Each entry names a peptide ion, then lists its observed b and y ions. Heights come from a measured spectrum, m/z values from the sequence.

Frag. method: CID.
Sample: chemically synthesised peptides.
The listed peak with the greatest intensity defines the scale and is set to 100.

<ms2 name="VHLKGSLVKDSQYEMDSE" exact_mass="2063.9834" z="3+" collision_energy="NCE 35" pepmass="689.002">
<moz>235.092 237.135 350.119 417.763 481.160 481.811 539.324 582.840 610.202 616.243 622.367 646.870 728.401 735.451 773.266 792.923 834.520 858.393 901.324 914.935 915.956 959.472 983.465 988.356 1103.383</moz>
<intensity>7 3 6 2 7 8 6 4 5 2 3 17 16 2 8 40 7 73 3 10 100 72 6 1 1</intensity>
<assignment>"y2" "b2" "y3" "b8(2+)" "y4" "b9(2+)" "b10(2+)" "b11(2+)" "y5" "y10(2+)" "b6" "b12(2+)" "b13(2+)" "b7" "y6" "b14(2+)" "b8" "y15(2+)" "y7" "y16(2+)" "b16(2+)" "b17(2+)" "y17(2+)" "y8" "y9"</assignment>
</ms2>

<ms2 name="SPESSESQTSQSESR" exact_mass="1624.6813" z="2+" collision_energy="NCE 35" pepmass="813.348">
<moz>262.151 314.135 391.194 397.686 401.167 478.226 488.199 606.284 613.268 617.241 693.316 704.273 721.305 769.832 794.364 832.332 922.422 1009.454 1020.412 1138.497 1148.470 1225.529 1235.502 1312.561 1441.604</moz>
<intensity>28 23 9 4 28 66 4 49 4 53 83 23 96 66 92 11 36 100 6 17 15 70 11 21 21</intensity>
<assignment>"y2" "b3" "y3" "y7(2+)" "b4" "y4" "b5" "y5" "y11(2+)" "b6" "y6" "b7" "y13(2+)" "y14(2+)" "y7" "b8" "y8" "y9" "b10" "y10" "b11" "y11" "b12" "y12" "y13"</assignment>
</ms2>

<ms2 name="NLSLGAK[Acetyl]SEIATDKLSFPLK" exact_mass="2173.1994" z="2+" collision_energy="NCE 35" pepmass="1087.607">
<moz>357.250 428.250 485.272 504.318 528.290 556.309 560.324 563.809 591.350 614.333 616.866 681.387 704.434 724.903 726.414 735.894 792.436 809.956 813.446 832.529 845.475 873.985 909.486 930.527 942.489 947.556 958.012 974.044 1014.554 1030.586 1048.604 1055.573 1119.641 1126.610 1227.658 1232.725 1342.685 1361.767 1448.800 1470.780 1583.864 1618.905 1670.896 1689.942 1746.964 1817.964 1860.048 1947.080</moz>
<intensity>37 2 3 22 3 10 3 1 28 2 2 6 17 4 12 3 5 12 10 65 19 63 7 67 13 27 9 63 12 27 55 68 87 14 5 60 17 37 100 8 22 34 15 10 27 40 6 4</intensity>
<assignment>"y3" "b4" "b5" "y4" "b10(2+)" "b6" "y10(2+)" "b11(2+)" "y5" "b12(2+)" "y11(2+)" "y12(2+)" "y6" "y13(2+)" "b7" "b14(2+)" "b15(2+)" "y14(2+)" "b8" "y7" "y15(2+)" "y16(2+)" "b17(2+)" "y17(2+)" "b9" "y8" "b18(2+)" "y18(2+)" "b19(2+)" "y19(2+)" "y9" "b10" "y10" "b11" "b12" "y11" "b13" "y12" "y13" "b14" "b15" "y14" "b16" "y15" "y16" "b17" "y17" "y18"</assignment>
</ms2>

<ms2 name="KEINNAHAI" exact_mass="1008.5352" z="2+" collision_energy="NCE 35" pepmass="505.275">
<moz>203.139 243.140 258.145 340.198 371.229 404.209 411.235 439.728 441.227 485.272 525.278 599.315 639.321 670.352 752.405 807.411 878.448 881.448</moz>
<intensity>5 1 1 7 4 84 5 100 4 2 3 1 7 11 14 12 1 19</intensity>
<assignment>"y2" "b4(2+)" "b2" "y3" "b3" "b7(2+)" "y4" "b8(2+)" "y8(2+)" "b4" "y5" "b5" "y6" "b6" "y7" "b7" "b8" "y8"</assignment>
</ms2>

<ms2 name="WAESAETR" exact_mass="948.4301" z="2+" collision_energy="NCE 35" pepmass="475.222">
<moz>175.119 258.124 276.167 387.166 405.209 545.235 563.278 674.278 692.321 763.358 775.326</moz>
<intensity>6 39 31 20 29 8 41 12 100 20 2</intensity>
<assignment>"y1" "b2" "y2" "b3" "y3" "b5" "y5" "b6" "y6" "y7" "b7"</assignment>
</ms2>

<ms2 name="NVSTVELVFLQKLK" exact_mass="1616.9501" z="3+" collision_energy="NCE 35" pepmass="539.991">
<moz>214.119 559.353 608.887 659.411 702.927 752.461</moz>
<intensity>5 2 1 3 100 2</intensity>
<assignment>"b2" "y9(2+)" "y10(2+)" "y11(2+)" "y12(2+)" "y13(2+)"</assignment>
</ms2>

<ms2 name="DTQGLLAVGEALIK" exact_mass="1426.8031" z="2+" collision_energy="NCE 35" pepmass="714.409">
<moz>260.197 345.140 373.281 402.162 444.318 513.832 515.246 573.361 606.372 628.330 630.382 699.367 729.451 798.436 800.488 855.457 913.572 984.500 1026.656 1055.537 1083.677 1168.621 1281.705</moz>
<intensity>6 1 10 4 12 1 17 25 19 33 100 34 45 60 67 20 58 11 5 14 18 16 26</intensity>
<assignment>"y2" "b3" "y3" "b4" "y4" "y10(2+)" "b5" "y5" "y12(2+)" "b6" "y6" "b7" "y7" "b8" "y8" "b9" "y9" "b10" "y10" "b11" "y11" "b12" "b13"</assignment>
</ms2>

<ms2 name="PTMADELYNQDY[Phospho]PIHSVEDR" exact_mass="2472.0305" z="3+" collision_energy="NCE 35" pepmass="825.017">
<moz>290.146 330.148 371.678 401.185 419.188 428.220 476.746 516.212 518.257 598.261 605.289 645.255 655.774 719.804 742.348 758.339 776.825 855.432 858.357 914.899 921.402 934.882 952.485 978.398 979.420 1027.932 1035.445 1036.933 1072.452 1092.453 1137.972 1149.967 1163.504 1188.496 1195.514 1278.531 1310.541 1521.560 1552.643 1731.697</moz>
<intensity>4 3 3 5 5 1 9 13 5 30 18 5 9 3 13 12 42 2 47 28 11 6 20 2 22 4 5 52 53 9 100 12 4 31 9 15 4 3 2 1</intensity>
<assignment>"y2" "b3" "y6(2+)" "b4" "y3" "y7(2+)" "y8(2+)" "b5" "y4" "y9(2+)" "y5" "b6" "y10(2+)" "y11(2+)" "y6" "b7" "y12(2+)" "y7" "y13(2+)" "y14(2+)" "b8" "b15(2+)" "y8" "b16(2+)" "y15(2+)" "b17(2+)" "b9" "y16(2+)" "y17(2+)" "b18(2+)" "y18(2+)" "b19(2+)" "b10" "y19(2+)" "y9" "b11" "y10" "b12" "y12" "b14"</assignment>
</ms2>

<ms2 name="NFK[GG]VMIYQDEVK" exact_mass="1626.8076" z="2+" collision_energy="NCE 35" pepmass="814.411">
<moz>246.181 262.119 375.224 490.251 504.257 505.760 562.786 569.789 603.325 618.309 683.855 691.824 734.365 741.358 757.390 781.373 847.449 894.457 1010.513 1025.497 1124.566 1138.571 1253.598 1366.703 1382.641 1481.709</moz>
<intensity>2 1 3 8 37 5 1 2 31 17 55 2 21 3 56 77 31 34 12 100 83 5 5 11 7 8</intensity>
<assignment>"y2" "b2" "y3" "y4" "b3" "b7(2+)" "y9(2+)" "b8(2+)" "b4" "y5" "y10(2+)" "b10(2+)" "b5" "b11(2+)" "y11(2+)" "y6" "b6" "y7" "b7" "y8" "y9" "b8" "b9" "y10" "b10" "b11"</assignment>
</ms2>

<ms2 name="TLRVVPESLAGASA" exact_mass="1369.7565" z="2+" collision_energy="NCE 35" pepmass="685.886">
<moz>305.146 371.240 376.183 441.756 470.309 489.267 498.298 533.816 562.327 569.377 576.299 578.820 597.846 635.362 641.362 666.430 795.472 802.394 882.504 901.463 995.588 1000.531 1066.625 1123.647 1156.632 1194.684</moz>
<intensity>2 2 5 2 4 3 7 6 22 76 6 3 69 2 100 2 5 63 4 3 13 2 18 5 1 10</intensity>
<assignment>"y4" "b3" "y5" "b8(2+)" "b4" "y6" "b9(2+)" "b10(2+)" "b11(2+)" "b5" "y7" "y12(2+)" "b12(2+)" "y13(2+)" "b13(2+)" "b6" "b7" "y9" "b8" "y10" "b9" "y11" "b10" "b11" "y12" "b12"</assignment>
</ms2>

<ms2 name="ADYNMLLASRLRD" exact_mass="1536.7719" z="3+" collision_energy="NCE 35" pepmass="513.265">
<moz>187.071 323.685 350.135 359.204 403.230 415.746 464.178 472.288 537.808 595.218 624.824 676.361 708.302 717.400 733.875</moz>
<intensity>8 3 2 10 2 11 2 31 22 29 1 100 1 2 31</intensity>
<assignment>"b2" "y5(2+)" "b3" "y6(2+)" "y3" "y7(2+)" "b4" "y8(2+)" "y9(2+)" "b5" "b11(2+)" "y11(2+)" "b6" "y6" "y12(2+)"</assignment>
</ms2>

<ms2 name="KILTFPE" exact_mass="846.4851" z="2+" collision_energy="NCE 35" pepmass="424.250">
<moz>148.060 242.186 245.113 350.723 355.270 392.182 456.318 493.229 603.386 606.313 700.439 719.397</moz>
<intensity>2 6 95 14 26 22 18 18 100 11 4 1</intensity>
<assignment>"y1" "b2" "y2" "b6(2+)" "b3" "y3" "b4" "y4" "b5" "y5" "b6" "y6"</assignment>
</ms2>

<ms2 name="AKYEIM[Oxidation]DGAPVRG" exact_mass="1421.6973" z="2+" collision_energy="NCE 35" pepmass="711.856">
<moz>232.140 363.203 428.262 434.199 466.237 492.245 499.299 556.320 605.329 612.290 671.347 674.340 676.337 752.365 818.383 867.392 924.413 931.467 995.450 1060.509 1191.571 1223.573</moz>
<intensity>4 11 87 2 4 11 9 100 20 13 47 38 20 7 51 73 4 60 53 40 9 80</intensity>
<assignment>"y2" "b3" "y4" "b7(2+)" "y9(2+)" "b4" "y5" "y6" "b5" "y11(2+)" "y7" "b12(2+)" "y12(2+)" "b6" "y8" "b7" "b8" "y9" "b9" "y10" "b11" "y11"</assignment>
</ms2>